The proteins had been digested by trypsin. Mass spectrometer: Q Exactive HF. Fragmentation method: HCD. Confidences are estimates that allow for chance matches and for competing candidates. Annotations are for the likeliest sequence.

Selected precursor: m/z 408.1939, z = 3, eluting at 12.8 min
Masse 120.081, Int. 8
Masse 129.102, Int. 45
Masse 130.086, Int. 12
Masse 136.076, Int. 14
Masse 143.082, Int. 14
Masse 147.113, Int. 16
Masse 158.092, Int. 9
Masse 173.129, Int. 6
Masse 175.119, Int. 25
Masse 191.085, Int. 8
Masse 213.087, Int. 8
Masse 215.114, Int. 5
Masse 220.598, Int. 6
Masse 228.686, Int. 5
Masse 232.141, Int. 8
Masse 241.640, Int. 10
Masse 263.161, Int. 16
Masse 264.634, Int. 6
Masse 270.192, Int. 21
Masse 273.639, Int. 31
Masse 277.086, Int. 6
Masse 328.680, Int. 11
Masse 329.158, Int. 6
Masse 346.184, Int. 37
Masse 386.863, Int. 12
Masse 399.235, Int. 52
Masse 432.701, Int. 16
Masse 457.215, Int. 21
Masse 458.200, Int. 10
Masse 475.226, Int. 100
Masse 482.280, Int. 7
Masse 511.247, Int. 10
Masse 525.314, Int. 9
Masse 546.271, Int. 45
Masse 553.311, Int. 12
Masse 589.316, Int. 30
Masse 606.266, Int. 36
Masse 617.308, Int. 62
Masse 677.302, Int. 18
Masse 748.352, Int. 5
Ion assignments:
* 158.092 = y1-NH3
* 175.119 = y1
* 215.114 = y2-NH3
* 232.141 = y2
* 264.634 = b4-H2O 2+
* 270.192 = b2
* 273.639 = b4 2+
* 277.086 = internal EM[Oxidation]
* 329.158 = y3-NH3
* 346.184 = y3
* 386.863 = prec-CH4SO 3+
* 399.235 = b3
* 457.215 = y4-H2O
* 458.200 = y4-NH3
* 475.226 = y4
* 546.271 = b4
* 553.311 = b5-CH4SO
* 589.316 = a5
* 606.266 = y5
* 617.308 = b5
* 677.302 = y6
* 748.352 = b6
Proposed sequence: RLEM[Oxidation]AMENGR (prob. 99%)
Modified residues: oxidation on M4 | Elemental formula: C47H83N17O17S2 | Precursor mass error: +0.4 ppm | Explained intensity: 72% | Cleavages seen: 8 of 9 | Measured neutral mass: 1221.560 Da | Order taken from the database: R1-L2